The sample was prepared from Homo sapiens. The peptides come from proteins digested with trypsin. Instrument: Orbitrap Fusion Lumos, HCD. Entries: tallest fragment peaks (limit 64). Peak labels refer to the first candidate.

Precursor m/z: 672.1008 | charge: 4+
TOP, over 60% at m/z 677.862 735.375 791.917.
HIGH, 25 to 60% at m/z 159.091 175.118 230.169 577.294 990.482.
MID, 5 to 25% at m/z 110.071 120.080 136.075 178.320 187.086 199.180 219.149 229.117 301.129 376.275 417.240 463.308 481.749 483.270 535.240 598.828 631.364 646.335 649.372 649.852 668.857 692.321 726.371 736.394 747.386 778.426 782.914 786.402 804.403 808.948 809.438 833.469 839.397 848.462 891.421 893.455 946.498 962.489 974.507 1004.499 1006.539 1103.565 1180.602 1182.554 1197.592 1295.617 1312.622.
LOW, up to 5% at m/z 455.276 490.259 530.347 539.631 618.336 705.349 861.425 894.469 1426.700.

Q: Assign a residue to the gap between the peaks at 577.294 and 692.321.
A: The residue mass of aspartate (D) is 115.027, which matches the gap of 115.027.

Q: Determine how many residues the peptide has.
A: Residues: 21.

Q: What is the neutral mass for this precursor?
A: 2684.374 Da, i.e. (m/z − 1.00728) × 4.

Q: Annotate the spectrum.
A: 175.118 is y(1), 490.259 is y(4), 577.294 is y(5), 692.321 is y(6), 839.397 is y(7), 598.828 is y(8)++, 677.862 is y(10)++, 735.375 is y(11)++, 791.917 is y(12)++, 848.462 is y(13)++, 483.270 is b(4), 646.335 is b(5), 747.386 is b(6), 804.403 is b(7), 990.482 is b(8), 1103.565 is b(9), 668.857 is y(10)-H2O++, 726.371 is y(11)-H2O++, 782.914 is y(12)-H2O++, 219.149 is a(2), 455.276 is a(4), 618.336 is a(5), 962.489 is a(8), 229.117 is internal LD, 301.129 is internal HY, 631.364 is internal DGTK[+229.1629], 110.071 is H immonium, 120.080 is F immonium, 136.075 is Y immonium, 159.091 is W immonium, 230.169 is cleaved tag

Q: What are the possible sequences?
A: VFVHYTGWLLDGTK[+229.1629]FDSSLDR
Estimated probability: 0.99
Close rivals: none